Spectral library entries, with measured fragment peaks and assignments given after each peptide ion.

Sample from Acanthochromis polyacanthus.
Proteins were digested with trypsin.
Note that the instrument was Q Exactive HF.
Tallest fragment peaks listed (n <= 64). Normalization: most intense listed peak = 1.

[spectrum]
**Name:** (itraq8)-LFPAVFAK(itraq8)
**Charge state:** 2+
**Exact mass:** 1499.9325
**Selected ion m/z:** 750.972
Product m/z	RA	annotation
110.072	0.07
136.076	0.11
139.086	0.25
141.091	0.09
141.103	0.17
143.100	0.43
145.110	0.34
147.108	0.31
149.117	0.26
157.097	0.13
158.081	0.07
158.104	0.06
159.104	0.08
160.088	0.24
161.110	0.21
162.095	0.21
163.098	0.23
165.117	0.11
166.101	0.13
169.097	0.06
175.119	0.09
188.110	0.06
201.183	0.98
203.183	0.16
205.190	0.32
219.193	0.58
221.194	0.10
223.201	0.20
268.164	0.08	int PAV
275.165	0.07
277.167	0.09
279.168	0.10
281.174	0.06
305.210	0.35	intact tag
320.196	0.15
327.248	0.09
390.299	0.15	a(1)
402.279	0.07
403.281	0.18
415.233	0.07	int FPAV
417.290	0.09
418.294	1.00	b(1)
431.277	0.35
435.332	0.08
451.315	0.52	y(1)
453.343	0.20
455.275	0.10
457.286	0.06
475.323	0.06
491.291	0.13
522.354	0.16	y(2)
537.368	0.21	a(2)
538.364	0.06
565.362	0.46	b(2)
632.376	0.06
647.448	0.28
649.449	0.13
669.423	0.16	y(3)
733.458	0.10	b(4)
768.490	0.06	y(4)
832.521	0.10	b(5)
936.581	0.32	y(6)
1083.648	0.14	y(7)
1196.730	0.18
Confidence in the match: 99%

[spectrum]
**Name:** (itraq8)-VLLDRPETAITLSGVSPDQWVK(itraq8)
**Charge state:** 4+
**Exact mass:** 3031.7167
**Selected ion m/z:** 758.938
Product m/z	RA	annotation
101.071	0.09	imm(Q)
110.072	0.40
129.102	0.06
130.065	0.06
136.076	0.09
139.086	0.11
141.103	0.10
143.100	0.21
145.110	0.18
147.108	0.16
149.117	0.10
157.097	0.12
159.092	0.36	imm(W)
161.110	0.14
162.094	0.06
165.117	0.06
166.101	0.05
175.119	0.16
185.092	0.10
187.107	0.06
201.183	0.48
203.183	0.07
205.190	0.19
213.087	0.20
219.194	0.41
221.193	0.07
223.201	0.15
230.114	0.13
244.093	0.05
244.129	0.07	int SGV
300.117	0.09	int SPD
303.176	0.12
305.210	0.22	intact tag
313.150	0.06
317.145	0.07
341.145	0.36	int PDQ
354.167	0.10
372.176	0.06
404.278	0.30	b(1)
418.294	0.14
428.178	0.09	int SPDQ
451.316	1.00	y(1)
467.249	0.07
517.362	0.07	b(2)
527.226	0.06	int PDQW
550.384	0.59	y(2)
552.366	0.05
587.275	0.06
650.380	0.06	b(9)(2+)
706.925	0.09	b(10)(2+)
721.377	0.08
736.463	0.27	y(3)
745.472	0.08	b(4)
748.945	0.06
847.498	0.08	y(4)-NH3
864.541	0.11
877.021	0.09
877.509	0.06
886.007	0.07	b(14)(2+)
886.519	0.08
979.061	0.06	b(16)(2+)
979.566	0.08	b(16)(2+) 13C
1076.598	0.16	y(6)
1274.573	0.06
Confidence in the match: 99%

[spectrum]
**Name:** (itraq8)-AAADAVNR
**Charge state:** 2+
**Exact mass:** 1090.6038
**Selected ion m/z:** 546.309
Product m/z	RA	annotation
112.087	0.09	imm(R-NH3)
139.086	0.08
141.092	0.08
141.103	0.06
143.100	0.07
145.109	0.16
147.108	0.18
149.116	0.07
158.080	0.09
158.092	0.16	y(1)-NH3
159.104	0.07
160.088	0.77
161.111	0.20
162.094	0.37
162.111	0.11
163.098	1.00
163.112	0.09
165.117	0.08
166.102	0.33
175.119	0.58	y(1)
201.183	0.52
203.184	0.05
205.190	0.18
213.994	0.06
219.193	0.23
255.108	0.06
272.134	0.08	y(2)-NH3
294.078	0.05
305.209	0.08
322.236	0.06
376.247	0.23	b(1)
420.237	0.21
431.232	0.05
447.285	0.07	b(2)
459.269	0.55	y(4)
486.218	0.06
633.349	0.20	b(4)
645.333	0.06	y(6)
662.375	0.06
673.368	0.09
704.381	0.09	b(5)
716.371	0.07	y(7)
787.407	0.67
789.390	0.07
873.426	0.08
947.508	0.18
Confidence in the match: 99%

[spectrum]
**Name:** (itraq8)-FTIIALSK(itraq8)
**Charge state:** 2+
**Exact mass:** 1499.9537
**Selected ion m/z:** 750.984
Product m/z	RA	annotation
101.071	0.05
101.088	0.04
102.055	0.05
104.053	0.07
110.072	0.10
129.103	0.05
136.076	0.16
139.087	0.21
141.093	0.08
141.103	0.19
143.100	0.30
145.110	0.28
147.108	0.29
149.117	0.20
157.097	0.09
158.081	0.04
159.091	0.08
159.104	0.06
160.087	0.10
161.111	0.19
162.095	0.10
163.098	0.12
163.112	0.04
165.117	0.12
166.101	0.11
175.119	0.13
187.090	0.04
188.110	0.06
201.183	1.00
203.184	0.20
205.190	0.38
219.194	0.63
221.194	0.13
223.201	0.22
233.132	0.03
255.084	0.03
257.093	0.05
305.210	0.26
323.222	0.06
376.249	0.05
404.280	0.04
418.295	0.18
420.237	0.13
424.286	0.06	a(1)
427.294	0.04
434.255	0.03
451.318	0.33	y(1)
452.274	0.18
473.291	0.05
489.265	0.07
508.341	0.06
535.320	0.07	b(2)-H2O
538.352	0.14	y(2)
553.330	0.10	b(2)
648.400	0.05	b(3)-H2O
651.434	0.04	y(3)
666.413	0.12	b(3)
722.483	0.08	y(4)
779.499	0.10	b(4)
835.559	0.08	y(5)
850.532	0.10	b(5)
1049.680	0.05	y(7)
1050.654	0.05	b(7)
1196.759	0.21
Confidence in the match: 99%